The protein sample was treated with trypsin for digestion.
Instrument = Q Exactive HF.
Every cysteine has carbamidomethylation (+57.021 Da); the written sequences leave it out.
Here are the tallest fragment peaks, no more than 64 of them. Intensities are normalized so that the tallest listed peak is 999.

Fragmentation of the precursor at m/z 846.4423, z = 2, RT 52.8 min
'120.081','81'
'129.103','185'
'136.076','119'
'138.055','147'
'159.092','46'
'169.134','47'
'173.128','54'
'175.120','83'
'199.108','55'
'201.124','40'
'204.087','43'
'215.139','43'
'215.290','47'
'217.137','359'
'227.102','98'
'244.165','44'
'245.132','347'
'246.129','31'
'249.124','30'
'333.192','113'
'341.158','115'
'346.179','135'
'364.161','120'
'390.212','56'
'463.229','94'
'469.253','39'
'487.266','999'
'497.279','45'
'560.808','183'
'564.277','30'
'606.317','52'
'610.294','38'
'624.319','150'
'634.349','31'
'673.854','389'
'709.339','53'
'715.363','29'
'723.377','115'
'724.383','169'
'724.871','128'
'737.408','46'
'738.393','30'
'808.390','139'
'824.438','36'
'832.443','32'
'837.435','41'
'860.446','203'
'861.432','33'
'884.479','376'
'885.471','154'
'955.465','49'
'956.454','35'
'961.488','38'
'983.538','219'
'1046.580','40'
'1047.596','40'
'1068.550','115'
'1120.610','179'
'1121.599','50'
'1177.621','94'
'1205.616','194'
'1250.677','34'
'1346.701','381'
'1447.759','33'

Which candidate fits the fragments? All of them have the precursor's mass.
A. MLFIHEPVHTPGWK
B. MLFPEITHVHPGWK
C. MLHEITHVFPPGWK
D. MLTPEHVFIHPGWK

Option: D; peptide: MLTPEHVFIHPGWK. Count the b and y ions that match: 8 for A, 12 for B, 10 for C and 20 for D.

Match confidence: 99%
Peak assignments: 333.192 (y2) | 390.212 (y3) | 487.266 (y4) | 624.319 (y5) | 737.408 (y6) | 884.479 (y7) | 983.538 (y8) | 1120.610 (y9) | 560.808 (y9++) | 1346.701 (y11) | 673.854 (y11++) | 1447.759 (y12) | 724.383 (y12++) | 245.132 (b2) | 346.179 (b3) | 709.339 (b6) | 808.390 (b7) | 955.465 (b8) | 1068.550 (b9) | 1205.616 (b10) | 129.103 (y1-H2O) | 469.253 (y4-H2O) | 715.363 (y12-H2O++) | 217.137 (a2) | 1177.621 (a10) | 837.435 (p-H2O++) | 199.108 (TP internal) | 215.139 (LT internal) | 227.102 (PE internal) | 364.161 (PEH internal) | 463.229 (PEHV internal) | 610.294 (PEHVF internal) | 120.081 (Imm-F) | 159.092 (Imm-W)